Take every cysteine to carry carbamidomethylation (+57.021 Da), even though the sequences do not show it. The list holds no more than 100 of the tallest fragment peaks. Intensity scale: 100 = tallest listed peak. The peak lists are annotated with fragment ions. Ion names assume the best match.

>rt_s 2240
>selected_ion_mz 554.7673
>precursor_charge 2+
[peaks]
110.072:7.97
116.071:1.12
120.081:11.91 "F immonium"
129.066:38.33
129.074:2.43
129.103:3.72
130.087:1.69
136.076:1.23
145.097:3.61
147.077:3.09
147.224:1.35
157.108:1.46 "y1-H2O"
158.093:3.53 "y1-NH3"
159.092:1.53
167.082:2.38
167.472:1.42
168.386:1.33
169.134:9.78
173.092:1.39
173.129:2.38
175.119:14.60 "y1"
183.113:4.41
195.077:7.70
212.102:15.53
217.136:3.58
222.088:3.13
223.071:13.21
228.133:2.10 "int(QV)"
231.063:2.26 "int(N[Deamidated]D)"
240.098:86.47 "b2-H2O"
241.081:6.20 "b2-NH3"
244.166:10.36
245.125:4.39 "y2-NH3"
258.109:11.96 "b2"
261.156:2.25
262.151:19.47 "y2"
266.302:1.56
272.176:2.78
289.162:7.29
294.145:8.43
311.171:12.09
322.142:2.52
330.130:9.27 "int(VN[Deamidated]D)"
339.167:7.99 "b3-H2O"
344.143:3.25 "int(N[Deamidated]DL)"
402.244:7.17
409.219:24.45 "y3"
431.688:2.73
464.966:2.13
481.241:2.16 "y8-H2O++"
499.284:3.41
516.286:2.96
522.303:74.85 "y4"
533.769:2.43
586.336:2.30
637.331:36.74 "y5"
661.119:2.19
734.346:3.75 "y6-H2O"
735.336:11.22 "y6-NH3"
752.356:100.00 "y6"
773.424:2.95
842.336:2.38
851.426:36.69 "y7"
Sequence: EQVN[Deamidated]DLFSR (0.99)
Formula: C47H73N13O18
Theoretical neutral mass: 1107.5197 Da
Error: +0.4 ppm
Bond coverage: 7 of 8
Neutral mass: 1107.520 Da
Order not shown by the fragments: E1-Q2

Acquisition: Biological source: Homo sapiens. Digestion enzyme: trypsin. Ions fragmented via HCD.